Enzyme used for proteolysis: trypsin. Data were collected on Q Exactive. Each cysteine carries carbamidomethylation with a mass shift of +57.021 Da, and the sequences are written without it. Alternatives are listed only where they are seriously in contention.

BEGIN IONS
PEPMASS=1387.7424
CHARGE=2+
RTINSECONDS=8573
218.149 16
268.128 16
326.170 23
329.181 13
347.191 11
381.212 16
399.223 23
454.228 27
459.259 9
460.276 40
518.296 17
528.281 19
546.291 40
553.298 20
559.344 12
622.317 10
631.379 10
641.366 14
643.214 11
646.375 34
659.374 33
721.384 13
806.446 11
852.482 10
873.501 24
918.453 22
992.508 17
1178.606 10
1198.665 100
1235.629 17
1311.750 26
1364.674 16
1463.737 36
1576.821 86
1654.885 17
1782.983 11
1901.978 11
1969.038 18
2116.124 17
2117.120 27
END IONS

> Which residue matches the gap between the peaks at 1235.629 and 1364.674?
Observed difference: 129.045. Matching residue: glutamate (E). Residue mass: 129.043.

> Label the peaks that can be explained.
- 218.149: y2
- 347.191: y3
- 460.276: y4
- 559.344: y5
- 646.375: y6
- 873.501: y8
- 1198.665: y11
- 1311.750: y12
- 1654.885: y15
- 1782.983: y16
- 1969.038: y18
- 2116.124: y19
- 399.223: b4
- 546.291: b5
- 659.374: b6
- 806.446: b7
- 992.508: b9
- 1235.629: b11
- 1364.674: b12
- 1463.737: b13
- 1576.821: b14
- 1901.978: b17
- 329.181: y3-H2O
- 268.128: b3-H2O
- 381.212: b4-H2O
- 528.281: b5-H2O
- 641.366: b6-H2O
- 518.296: a5
- 631.379: a6
- 326.170: int(PLD)
- 454.228: int(PLDQ)
- 459.259: int(PTLF)
- 553.298: int(PLDQV)
- 2117.120: y19 isotope

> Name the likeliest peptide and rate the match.
#1 SPTLFIFGEKDEVIPLDQVSVLEAK [99%]

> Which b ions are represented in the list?
b4, b5, b6, b7, b9, b11, b12, b13, b14 and b17.